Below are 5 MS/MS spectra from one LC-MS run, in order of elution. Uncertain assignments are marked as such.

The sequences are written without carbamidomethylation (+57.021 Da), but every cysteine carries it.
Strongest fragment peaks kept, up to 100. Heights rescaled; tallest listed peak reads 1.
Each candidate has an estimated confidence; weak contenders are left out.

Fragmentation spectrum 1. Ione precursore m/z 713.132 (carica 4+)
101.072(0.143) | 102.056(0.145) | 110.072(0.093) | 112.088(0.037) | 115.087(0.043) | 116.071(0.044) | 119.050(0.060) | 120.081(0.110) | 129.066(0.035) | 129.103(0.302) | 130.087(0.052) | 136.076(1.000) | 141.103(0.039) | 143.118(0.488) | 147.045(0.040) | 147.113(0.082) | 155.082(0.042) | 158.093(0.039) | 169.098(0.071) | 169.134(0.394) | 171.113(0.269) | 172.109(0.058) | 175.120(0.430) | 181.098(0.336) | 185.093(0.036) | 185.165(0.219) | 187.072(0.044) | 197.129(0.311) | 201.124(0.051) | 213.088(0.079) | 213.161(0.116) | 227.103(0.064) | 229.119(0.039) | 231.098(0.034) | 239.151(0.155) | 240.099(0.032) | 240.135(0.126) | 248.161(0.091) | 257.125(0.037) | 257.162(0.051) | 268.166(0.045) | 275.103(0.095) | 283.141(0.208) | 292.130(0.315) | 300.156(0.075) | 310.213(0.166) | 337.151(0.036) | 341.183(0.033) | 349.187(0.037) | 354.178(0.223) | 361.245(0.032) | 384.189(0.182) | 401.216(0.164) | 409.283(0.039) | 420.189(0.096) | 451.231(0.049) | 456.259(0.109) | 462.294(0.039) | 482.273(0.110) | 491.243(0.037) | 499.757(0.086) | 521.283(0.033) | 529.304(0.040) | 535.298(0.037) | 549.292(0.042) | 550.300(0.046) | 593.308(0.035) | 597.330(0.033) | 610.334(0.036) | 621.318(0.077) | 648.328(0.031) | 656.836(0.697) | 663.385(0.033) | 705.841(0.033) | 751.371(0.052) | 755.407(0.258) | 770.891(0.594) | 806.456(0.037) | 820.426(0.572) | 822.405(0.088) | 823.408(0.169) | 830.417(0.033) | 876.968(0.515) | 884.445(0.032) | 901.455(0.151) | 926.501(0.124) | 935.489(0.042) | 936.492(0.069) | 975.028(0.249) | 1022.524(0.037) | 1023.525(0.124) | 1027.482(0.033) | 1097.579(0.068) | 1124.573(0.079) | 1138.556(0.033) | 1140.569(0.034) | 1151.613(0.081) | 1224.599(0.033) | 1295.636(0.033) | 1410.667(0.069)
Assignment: YQQKPGQAPVLVIDASNERPSGIPER
Confidence: firm
PTMs: none
Calculated monoisotopic mass: 2848.4832 Da
Intensity explained: 77%
What each peak is: y1 +R 175.120 | y3 +PE 401.216 | y7 755.407 | y8(2+) +R 456.259 | y11(2+) +SNE 621.318 | y12(2+) +A 656.836 | y14(2+) +ID 770.891 | y15(2+) +V 820.426 | y16(2+) +L 876.968 | y17(2+) +V 926.501 | y18(2+) +P 975.028 | y22(2+) 1151.613 | b2 +YQ 292.130 | b3 +Q 420.189 | b7 830.417 | b8 +A 901.455 | b8(2+) 451.231 | b9(2+) +P 499.757 | b10 +V 1097.579 | b10(2+) 549.292 | y1-17 158.093 | y3-17 384.189 | y9-17 1023.525 | y11-17 1224.599 | y12-17 1295.636 | y12-17(2+) 648.328 | y13-17 1410.667 | y13-17(2+) 705.841 | b2-17 275.103 | b9-17(2+) 491.243 | internal AP-28 141.103 | internal GI-28 143.118 | internal PG 155.082 | internal AP 169.098 | internal PV-28 169.134 | internal GI 171.113 | internal PS 185.093 | internal VL-28 185.165 | internal DA 187.072 | internal PV 197.129 | internal ID-28 201.124 | internal VL 213.161 | internal PE 227.103 | internal ID 229.119 | internal QQ 257.125 | internal QK 257.162 | internal APV 268.166 | internal PGQ 283.141 | internal IDA 300.156 | internal PVL 310.213 | internal PGQA 354.178 | internal PVLV 409.283 | internal QQKP 482.273 | internal PGQAPV 550.300 | immonium Q 101.072 | immonium E 102.056 | immonium R-17 112.088 | immonium Y 136.076

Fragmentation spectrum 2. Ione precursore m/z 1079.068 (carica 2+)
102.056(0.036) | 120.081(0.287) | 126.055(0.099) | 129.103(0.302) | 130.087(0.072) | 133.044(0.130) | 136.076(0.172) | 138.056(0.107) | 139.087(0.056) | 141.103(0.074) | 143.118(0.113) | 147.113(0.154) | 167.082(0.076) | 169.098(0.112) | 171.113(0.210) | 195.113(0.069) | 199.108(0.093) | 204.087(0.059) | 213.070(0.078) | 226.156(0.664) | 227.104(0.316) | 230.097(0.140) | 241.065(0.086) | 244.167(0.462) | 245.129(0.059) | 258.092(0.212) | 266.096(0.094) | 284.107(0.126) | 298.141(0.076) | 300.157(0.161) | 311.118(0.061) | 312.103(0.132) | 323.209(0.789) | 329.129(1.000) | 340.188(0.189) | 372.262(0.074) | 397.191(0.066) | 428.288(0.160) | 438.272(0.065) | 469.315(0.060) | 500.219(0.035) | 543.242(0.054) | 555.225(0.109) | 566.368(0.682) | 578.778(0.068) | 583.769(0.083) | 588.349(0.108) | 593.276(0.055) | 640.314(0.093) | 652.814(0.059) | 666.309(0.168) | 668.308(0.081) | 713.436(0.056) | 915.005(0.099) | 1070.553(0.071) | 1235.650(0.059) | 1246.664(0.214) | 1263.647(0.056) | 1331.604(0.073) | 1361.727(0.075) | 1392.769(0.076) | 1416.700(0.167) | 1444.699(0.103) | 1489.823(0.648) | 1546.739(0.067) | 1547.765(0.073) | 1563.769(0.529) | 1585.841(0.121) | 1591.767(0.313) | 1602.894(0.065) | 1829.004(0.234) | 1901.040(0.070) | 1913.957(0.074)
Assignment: none found

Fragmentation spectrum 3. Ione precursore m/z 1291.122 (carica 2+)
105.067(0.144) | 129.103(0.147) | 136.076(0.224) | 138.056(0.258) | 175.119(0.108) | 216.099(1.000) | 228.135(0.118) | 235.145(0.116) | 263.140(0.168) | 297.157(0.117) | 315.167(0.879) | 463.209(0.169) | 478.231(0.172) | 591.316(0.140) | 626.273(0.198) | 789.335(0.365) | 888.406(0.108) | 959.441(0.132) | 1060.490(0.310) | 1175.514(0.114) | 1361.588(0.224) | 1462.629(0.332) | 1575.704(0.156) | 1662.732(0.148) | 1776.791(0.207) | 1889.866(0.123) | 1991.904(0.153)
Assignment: unidentified

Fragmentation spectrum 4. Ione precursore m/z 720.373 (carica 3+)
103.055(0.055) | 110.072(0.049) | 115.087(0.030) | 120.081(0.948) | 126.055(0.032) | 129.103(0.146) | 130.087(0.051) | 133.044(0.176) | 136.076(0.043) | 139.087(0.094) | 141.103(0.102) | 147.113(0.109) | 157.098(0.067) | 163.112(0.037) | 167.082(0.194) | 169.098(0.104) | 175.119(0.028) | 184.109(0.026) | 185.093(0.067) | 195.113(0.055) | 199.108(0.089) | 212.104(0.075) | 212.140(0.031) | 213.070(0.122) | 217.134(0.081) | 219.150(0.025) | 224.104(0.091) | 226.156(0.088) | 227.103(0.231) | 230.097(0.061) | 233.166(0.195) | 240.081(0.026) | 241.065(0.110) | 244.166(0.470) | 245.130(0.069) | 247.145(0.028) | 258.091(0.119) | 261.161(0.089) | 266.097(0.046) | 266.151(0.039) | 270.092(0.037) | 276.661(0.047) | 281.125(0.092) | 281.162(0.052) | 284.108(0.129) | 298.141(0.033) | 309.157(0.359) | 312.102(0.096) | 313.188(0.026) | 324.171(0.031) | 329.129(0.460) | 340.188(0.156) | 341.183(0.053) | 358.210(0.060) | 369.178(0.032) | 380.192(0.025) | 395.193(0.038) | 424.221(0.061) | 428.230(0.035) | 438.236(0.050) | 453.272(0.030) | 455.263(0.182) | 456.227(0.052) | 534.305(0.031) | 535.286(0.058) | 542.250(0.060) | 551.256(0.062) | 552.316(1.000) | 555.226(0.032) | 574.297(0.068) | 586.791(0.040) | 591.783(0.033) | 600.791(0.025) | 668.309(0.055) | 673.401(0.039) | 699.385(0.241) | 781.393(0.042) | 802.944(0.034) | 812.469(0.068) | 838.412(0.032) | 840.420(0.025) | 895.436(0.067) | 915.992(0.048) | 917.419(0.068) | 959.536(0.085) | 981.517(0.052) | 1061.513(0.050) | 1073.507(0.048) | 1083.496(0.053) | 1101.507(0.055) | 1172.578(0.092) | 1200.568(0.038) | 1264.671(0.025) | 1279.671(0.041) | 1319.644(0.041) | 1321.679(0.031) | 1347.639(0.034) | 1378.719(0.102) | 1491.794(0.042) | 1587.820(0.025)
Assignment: no confident match

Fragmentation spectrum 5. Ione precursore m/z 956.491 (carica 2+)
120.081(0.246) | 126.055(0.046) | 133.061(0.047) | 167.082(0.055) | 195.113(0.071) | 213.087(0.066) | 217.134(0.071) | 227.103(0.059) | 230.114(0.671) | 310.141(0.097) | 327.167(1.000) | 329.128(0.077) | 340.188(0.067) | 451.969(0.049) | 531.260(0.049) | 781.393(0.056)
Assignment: CPAPELLGGPSVFIFPPN
Confidence: good
PTMs: only the fixed ones
Calculated monoisotopic mass: 1910.9601 Da
Intensity explained: 90%
What each peak is: y1 +N 133.061 | y2 +P 230.114 | y3 +P 327.167 | b3 +CPA 329.128 | b7 781.393 | y2-17 213.087 | y3-17 310.141 | internal PP 195.113 | internal PE 227.103 | internal PEL 340.188 | immonium F 120.081

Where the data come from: The sample under study is from Equus caballus. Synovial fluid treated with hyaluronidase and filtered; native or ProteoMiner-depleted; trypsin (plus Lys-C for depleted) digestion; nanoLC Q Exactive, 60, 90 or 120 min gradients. Conditions of this sample: material: synovial fluid; extract: native (no depletion). Digestion enzyme: trypsin. MS instrument: Q Exactive.